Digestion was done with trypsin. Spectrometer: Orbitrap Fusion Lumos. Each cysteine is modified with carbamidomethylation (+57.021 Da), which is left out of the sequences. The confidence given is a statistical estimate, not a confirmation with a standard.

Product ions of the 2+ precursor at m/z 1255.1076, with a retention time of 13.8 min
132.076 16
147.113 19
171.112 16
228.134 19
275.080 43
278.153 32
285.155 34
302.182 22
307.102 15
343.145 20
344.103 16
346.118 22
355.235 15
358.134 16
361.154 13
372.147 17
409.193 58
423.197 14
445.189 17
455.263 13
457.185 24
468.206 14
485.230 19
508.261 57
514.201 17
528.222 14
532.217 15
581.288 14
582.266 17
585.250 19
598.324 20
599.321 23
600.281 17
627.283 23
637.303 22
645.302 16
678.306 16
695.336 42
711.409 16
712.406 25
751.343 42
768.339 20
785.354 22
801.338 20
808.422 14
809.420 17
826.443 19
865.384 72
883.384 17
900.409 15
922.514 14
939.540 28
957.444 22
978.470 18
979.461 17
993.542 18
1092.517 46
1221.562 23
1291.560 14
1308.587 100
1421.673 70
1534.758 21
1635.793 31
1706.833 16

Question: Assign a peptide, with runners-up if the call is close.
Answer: VANCSLGTATIISENLNNEVMMK
Estimated confidence: 99%

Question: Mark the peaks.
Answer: [(1308.587, "y11"), (865.384, "y7"), (1421.673, "y12"), (409.193, "y3"), (508.261, "y4"), (1092.517, "y9"), (275.080, "internal-NC"), (751.343, "y6"), (285.155, "b3"), (278.153, "y2"), (1635.793, "y14"), (1221.562, "y10"), (785.354, "b8-H2O"), (957.444, "b10-H2O"), (637.303, "y5"), (346.118, "internal-ANC"), (1534.758, "y13"), (343.145, "internal-CSL-H2O"), (228.134, "internal-NL"), (147.113, "y1"), (978.470, "y8"), (445.189, "b4"), (1706.833, "y15"), (645.302, "b6"), (358.134, "internal-NNE"), (171.112, "b2"), (532.217, "b5"), (1291.560, "y11-NH3"), (361.154, "internal-CSL")]

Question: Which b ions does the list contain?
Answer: b2, b3, b4, b5 and b6.

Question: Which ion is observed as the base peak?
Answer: mz=1308.587; ion=y11; description=the last 11 residues (SENLNNEVMMK), charge 1+